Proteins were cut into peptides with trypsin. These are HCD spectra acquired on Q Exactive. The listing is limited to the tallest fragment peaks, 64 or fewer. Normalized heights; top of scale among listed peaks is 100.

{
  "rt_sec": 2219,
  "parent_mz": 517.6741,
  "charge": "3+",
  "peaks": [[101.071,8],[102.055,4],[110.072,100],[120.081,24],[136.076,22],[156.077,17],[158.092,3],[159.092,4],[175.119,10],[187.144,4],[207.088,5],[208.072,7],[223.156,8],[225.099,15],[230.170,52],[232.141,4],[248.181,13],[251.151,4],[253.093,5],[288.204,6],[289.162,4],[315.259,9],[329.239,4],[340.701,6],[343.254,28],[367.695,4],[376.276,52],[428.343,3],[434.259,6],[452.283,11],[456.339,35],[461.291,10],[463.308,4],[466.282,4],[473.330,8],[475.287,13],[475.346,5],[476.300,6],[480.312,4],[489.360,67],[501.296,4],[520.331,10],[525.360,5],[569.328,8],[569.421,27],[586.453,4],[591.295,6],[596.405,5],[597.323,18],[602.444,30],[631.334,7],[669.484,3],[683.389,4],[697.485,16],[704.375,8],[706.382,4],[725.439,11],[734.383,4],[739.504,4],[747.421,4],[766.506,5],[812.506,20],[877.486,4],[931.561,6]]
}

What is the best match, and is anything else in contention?
(tmt)-LILQN(deam)HILK(tmt)
Confidence in the match: 98%

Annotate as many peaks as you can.
101.07,immonium Q
110.07,immonium H
223.16,int. HI-28
225.10,int. N(deam)H-28
230.17,whole tag
251.15,int. HI
253.09,int. N(deam)H
315.26,a1
343.25,b1
376.28,y1
428.34,a2
456.34,b2
466.28,b6-18^2+
475.29,b6^2+
489.36,y2
569.42,b3
602.44,y3
669.48,a4
697.49,b4
739.50,y4
812.51,b5
931.56,b6-18

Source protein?
Periostin (POSTN, Q15063), residues 427 to 435.

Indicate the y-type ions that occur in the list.
y1, y2, y3 and y4.

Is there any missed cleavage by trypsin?
Zero missed sites.